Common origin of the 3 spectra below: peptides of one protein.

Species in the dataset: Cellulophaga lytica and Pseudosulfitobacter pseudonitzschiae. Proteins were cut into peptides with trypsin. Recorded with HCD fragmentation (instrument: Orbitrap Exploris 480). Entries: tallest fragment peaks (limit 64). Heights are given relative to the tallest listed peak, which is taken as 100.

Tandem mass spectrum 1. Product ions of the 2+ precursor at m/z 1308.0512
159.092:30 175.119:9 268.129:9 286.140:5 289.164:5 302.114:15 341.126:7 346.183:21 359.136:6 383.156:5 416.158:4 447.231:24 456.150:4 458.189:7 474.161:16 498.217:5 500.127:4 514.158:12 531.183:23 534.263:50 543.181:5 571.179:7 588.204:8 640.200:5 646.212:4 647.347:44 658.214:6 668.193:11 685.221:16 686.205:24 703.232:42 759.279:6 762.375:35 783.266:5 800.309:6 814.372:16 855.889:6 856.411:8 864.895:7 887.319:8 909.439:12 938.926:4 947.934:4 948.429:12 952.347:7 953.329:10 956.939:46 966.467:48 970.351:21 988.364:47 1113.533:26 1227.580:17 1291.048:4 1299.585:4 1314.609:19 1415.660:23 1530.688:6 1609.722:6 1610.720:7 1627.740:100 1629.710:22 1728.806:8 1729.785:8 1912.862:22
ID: GDWDNDPSTPDTSNFGFDLSTGNR
Confidence in the match: 99%
Interpreted peaks:
- imm(W), 159.092
- y1, 175.119
- int(PST-H2O), 268.129
- int(PST), 286.140
- y2, 289.164
- int(DW), 302.114
- b3-H2O, 341.126
- y3, 346.183
- b3, 359.136
- int(WDN), 416.158
- y4, 447.231
- b4-H2O, 456.150
- b4, 474.161
- int(PSTPD), 498.217
- int(DWDN), 531.183
- y5, 534.263
- b5-NH3, 571.179
- b5, 588.204
- y6, 647.347
- b6-H2O, 685.221
- b6-NH3, 686.205
- b6, 703.232
- y7, 762.375
- b7-NH3, 783.266
- y15^2, 814.372
- y16-H2O^2, 855.889
- y16^2, 864.895
- b8, 887.319
- y8, 909.439
- y18-H2O^2, 947.934
- y18-NH3^2, 948.429
- y18^2, 956.939
- y9, 966.467
- b9-H2O, 970.351
- b9, 988.364
- y10, 1113.533
- y11, 1227.580
- y12, 1314.609
- y13, 1415.660
- y14, 1530.688
- y15-H2O, 1609.722
- y15-NH3, 1610.720
- y15, 1627.740
- y18, 1912.862

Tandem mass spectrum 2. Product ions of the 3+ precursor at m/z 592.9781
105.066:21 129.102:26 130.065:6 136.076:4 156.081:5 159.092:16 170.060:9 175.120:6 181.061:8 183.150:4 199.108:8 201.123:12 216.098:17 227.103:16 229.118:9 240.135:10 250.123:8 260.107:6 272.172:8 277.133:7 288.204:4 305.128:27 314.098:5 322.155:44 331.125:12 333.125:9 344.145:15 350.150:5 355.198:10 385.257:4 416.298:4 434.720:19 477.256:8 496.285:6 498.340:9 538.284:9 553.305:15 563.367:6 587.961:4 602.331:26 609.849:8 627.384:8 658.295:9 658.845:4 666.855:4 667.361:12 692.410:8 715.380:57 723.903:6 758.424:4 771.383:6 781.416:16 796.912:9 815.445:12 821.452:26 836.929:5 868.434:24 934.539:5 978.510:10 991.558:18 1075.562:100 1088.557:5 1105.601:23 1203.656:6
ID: SQDLDINGIEEFKLR
Confidence in the match: 99%
Interpreted peaks:
- y1, 175.120
- b2, 216.098
- y2, 288.204
- b3-NH3, 314.098
- b3, 331.125
- int(DLD), 344.145
- y3, 416.298
- y8^2, 496.285
- y9^2, 553.305
- y4, 563.367
- y10^2, 609.849
- y11-NH3^2, 658.845
- y11^2, 667.361
- y5, 692.410
- y12^2, 723.903
- y13^2, 781.416
- y6, 821.452
- y14-NH3^2, 836.929
- y7, 934.539
- y8, 991.558
- y9, 1105.601

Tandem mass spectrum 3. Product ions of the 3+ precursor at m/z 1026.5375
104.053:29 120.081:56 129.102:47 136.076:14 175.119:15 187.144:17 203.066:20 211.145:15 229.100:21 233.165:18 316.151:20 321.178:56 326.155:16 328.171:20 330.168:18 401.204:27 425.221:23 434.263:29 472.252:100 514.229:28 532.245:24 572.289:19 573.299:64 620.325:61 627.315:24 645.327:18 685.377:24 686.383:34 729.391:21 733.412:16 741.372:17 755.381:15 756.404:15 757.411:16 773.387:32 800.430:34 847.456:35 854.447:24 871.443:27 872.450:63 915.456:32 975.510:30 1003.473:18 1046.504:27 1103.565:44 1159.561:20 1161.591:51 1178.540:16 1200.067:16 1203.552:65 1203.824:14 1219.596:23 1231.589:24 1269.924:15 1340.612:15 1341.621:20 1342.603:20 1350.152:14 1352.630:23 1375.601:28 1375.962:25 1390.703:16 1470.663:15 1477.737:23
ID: TIDAMIQVPLSGVAGFSTQWQNIGEISSK
Confidence in the match: 90%
Interpreted peaks:
- imm(M), 104.053
- imm(F), 120.081
- y1-H2O, 129.102
- a2, 187.144
- int(PL), 211.145
- y3, 321.178
- b3, 330.168
- b4, 401.204
- y4, 434.263
- b5-H2O, 514.229
- b5, 532.245
- y10-H2O^2, 572.289
- y6, 620.325
- b6-H2O, 627.315
- b6, 645.327
- y7, 733.412
- b7-H2O, 755.381
- b7, 773.387
- y8, 847.456
- b8-H2O, 854.447
- b8, 872.450
- y9, 975.510
- y21^2, 1103.565
- y10, 1161.591
- y12, 1390.703
- y13, 1477.737

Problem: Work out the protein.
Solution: TonB-dependent receptor plug (Celly_2141, F0REY7, Cellulophaga lytica).

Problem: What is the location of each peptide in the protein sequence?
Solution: GDWDNDPSTPDTSNFGFDLSTGNR (270-293), SQDLDINGIEEFKLR (632-646), TIDAMIQVPLSGVAGFSTQWQNIGEISSK (714-742).

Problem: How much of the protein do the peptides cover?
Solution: 68 of the 1033 residues, or 7%.